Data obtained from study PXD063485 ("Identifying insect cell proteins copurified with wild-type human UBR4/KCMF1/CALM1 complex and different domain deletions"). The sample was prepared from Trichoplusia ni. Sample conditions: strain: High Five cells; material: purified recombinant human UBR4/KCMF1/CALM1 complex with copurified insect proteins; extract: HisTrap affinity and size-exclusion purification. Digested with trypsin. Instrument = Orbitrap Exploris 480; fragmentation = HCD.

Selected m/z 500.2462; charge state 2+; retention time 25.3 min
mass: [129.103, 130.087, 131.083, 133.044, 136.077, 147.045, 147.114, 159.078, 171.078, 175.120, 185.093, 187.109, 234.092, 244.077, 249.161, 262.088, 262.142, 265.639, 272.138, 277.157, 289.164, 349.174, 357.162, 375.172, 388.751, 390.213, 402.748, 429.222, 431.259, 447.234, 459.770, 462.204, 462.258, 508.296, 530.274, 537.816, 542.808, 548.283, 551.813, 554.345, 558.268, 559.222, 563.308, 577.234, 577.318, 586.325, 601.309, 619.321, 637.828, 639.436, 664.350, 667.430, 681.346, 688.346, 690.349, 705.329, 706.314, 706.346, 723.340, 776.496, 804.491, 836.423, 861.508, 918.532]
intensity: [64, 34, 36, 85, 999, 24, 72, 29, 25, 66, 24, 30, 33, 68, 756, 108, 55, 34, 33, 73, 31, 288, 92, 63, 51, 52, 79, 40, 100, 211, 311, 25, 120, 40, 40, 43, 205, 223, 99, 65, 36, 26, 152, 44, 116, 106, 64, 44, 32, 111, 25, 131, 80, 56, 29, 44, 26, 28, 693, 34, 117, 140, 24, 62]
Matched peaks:
| m/z | ion |
|---|---|
| 129.103 | y(1)-H2O |
| 130.087 | y(1)-NH3 |
| 133.044 | immonium C(cam) |
| 136.077 | immonium Y |
| 147.114 | y(1) |
| 234.092 | int C[Carbamidomethyl]T-CO |
| 244.077 | int C[Carbamidomethyl]T-H2O |
| 249.161 | a(2) |
| 262.088 | int C[Carbamidomethyl]T |
| 262.142 | y(2) |
| 277.157 | b(2) |
| 349.174 | y(3) |
| 357.162 | int IC[Carbamidomethyl]T-H2O |
| 375.172 | int IC[Carbamidomethyl]T |
| 462.204 | int C[Carbamidomethyl]TIS |
| 462.258 | y(4) |
| 563.308 | y(5) |
| 705.329 | y(6)-H2O |
| 706.314 | y(6)-NH3 |
| 723.340 | y(6) |
| 836.423 | y(7) |
Interpretation: YIC[Carbamidomethyl]TISDK
Confidence: 99%
Modified residues: carbamidomethylation on C3; Formula: C43H70N10O15S; Calculated mass: 998.4743 Da; Precursor error: +3.6 ppm; Bonds covered: 7 of 7; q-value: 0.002; Protein's organism: Trichoplusia ni; Neutral mass: 998.478 Da; Order taken from the database: none